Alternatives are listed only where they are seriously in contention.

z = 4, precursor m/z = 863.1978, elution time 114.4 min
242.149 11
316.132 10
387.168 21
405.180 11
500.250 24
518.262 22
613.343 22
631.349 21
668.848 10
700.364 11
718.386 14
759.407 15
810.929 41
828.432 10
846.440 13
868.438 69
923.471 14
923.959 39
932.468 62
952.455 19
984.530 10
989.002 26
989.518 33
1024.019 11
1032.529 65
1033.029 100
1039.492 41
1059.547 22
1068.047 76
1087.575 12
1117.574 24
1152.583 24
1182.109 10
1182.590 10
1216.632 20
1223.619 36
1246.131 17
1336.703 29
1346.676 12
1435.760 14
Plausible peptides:
* TMTALLQSLGAEVASLQDGQVLALSSHDLTSHR - near certain
Modified residues: none | Calculated mass: 3448.7620 Da | Explained intensity: 93% | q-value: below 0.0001 | Protein: UDP-N-acetylglucosamine 1-carboxyvinyltransferase (murA, A1B3F9) | Organism: Paracoccus denitrificans | Residues the ladder does not order: T1-A4, G10-A11, G19-Q20, S26-D28, T30-R33
Fragment ions: 500.250 y4; 613.343 y5; 952.455 y8; 1039.492 y9; 1152.583 y10; 1223.619 y11; 1336.703 y12; 668.848 y12(2+); 1435.760 y13; 718.386 y13(2+); 810.929 y15(2+); 868.438 y16(2+); 932.468 y17(2+); 989.002 y18(2+); 1032.529 y19(2+); 1068.047 y20(2+); 1117.574 y21(2+); 1182.109 y22(2+); 1246.131 y24(2+); 405.180 b4; 518.262 b5; 631.349 b6; 759.407 b7; 846.440 b8; 1087.575 b11; 1216.632 b12; 923.471 y17-H2O(2+); 923.959 y17-NH3(2+); 1024.019 y19-NH3(2+); 1059.547 y20-NH3(2+); 316.132 b3-H2O; 387.168 b4-H2O; 828.432 b8-H2O; 242.149 int LQ; 1033.029 y19(2+) M+1

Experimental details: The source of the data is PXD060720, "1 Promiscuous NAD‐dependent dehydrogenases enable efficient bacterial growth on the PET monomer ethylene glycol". The origin of the sample is Paracoccus denitrificans SD1. Recorded for this sample: material: cells. Proteins were subjected to digestion with trypsin. Instrument: Orbitrap Exploris 480 (fragmentation by HCD).